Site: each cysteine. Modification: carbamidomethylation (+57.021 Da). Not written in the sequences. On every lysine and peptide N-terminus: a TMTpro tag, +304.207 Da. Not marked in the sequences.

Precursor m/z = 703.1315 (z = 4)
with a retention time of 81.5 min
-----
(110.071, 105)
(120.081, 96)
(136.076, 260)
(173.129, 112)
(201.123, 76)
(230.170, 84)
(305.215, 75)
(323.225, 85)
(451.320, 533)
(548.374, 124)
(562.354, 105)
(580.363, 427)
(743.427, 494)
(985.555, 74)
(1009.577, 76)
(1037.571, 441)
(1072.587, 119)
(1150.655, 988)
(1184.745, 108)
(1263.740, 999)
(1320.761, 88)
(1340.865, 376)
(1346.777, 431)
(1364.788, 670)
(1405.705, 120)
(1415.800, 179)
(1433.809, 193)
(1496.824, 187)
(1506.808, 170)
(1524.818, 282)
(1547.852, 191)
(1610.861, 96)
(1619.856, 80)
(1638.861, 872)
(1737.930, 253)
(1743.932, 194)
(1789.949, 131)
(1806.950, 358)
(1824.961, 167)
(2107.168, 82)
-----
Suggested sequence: RVENAYILTCNVSLEYEK (very high)
PTMs: only the fixed ones
Molecular formula: C112[13C]14H203N27[15N]4O38S
Theoretical neutral mass: 2808.4977 Da
Error: -0.3 ppm
Species: Rattus norvegicus
Neutral mass: 2808.497 Da
Fragment annotation: y1+ (451.320) | y2+ (580.363) | y3+ (743.427) | y5+ (985.555) | y6+ (1072.587) | b6+ (1037.571) | b7+ (1150.655) | b8+ (1263.740) | b9+ (1364.788) | b10+ (1524.818) | b11+ (1638.861) | b12+ (1737.930) | b13+ (1824.961) | y2-H2O+ (562.354) | b9-H2O+ (1346.777) | b10-H2O+ (1506.808) | b13-H2O+ (1806.950) | a6+ (1009.577) | a10+ (1496.824) | a11+ (1610.861) | internal-SL-CO (173.129) | internal-SL (201.123) | imm Y (136.076) | cleaved tag (305.215)

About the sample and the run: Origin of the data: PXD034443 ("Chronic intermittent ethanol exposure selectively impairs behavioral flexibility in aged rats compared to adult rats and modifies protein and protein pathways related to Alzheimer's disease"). The biological source of the sample is Rattus norvegicus. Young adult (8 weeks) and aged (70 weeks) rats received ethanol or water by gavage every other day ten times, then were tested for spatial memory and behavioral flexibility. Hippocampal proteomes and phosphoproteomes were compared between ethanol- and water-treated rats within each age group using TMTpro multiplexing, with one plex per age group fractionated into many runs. Digestion protease: trypsin. The peptides were measured on Q Exactive HF.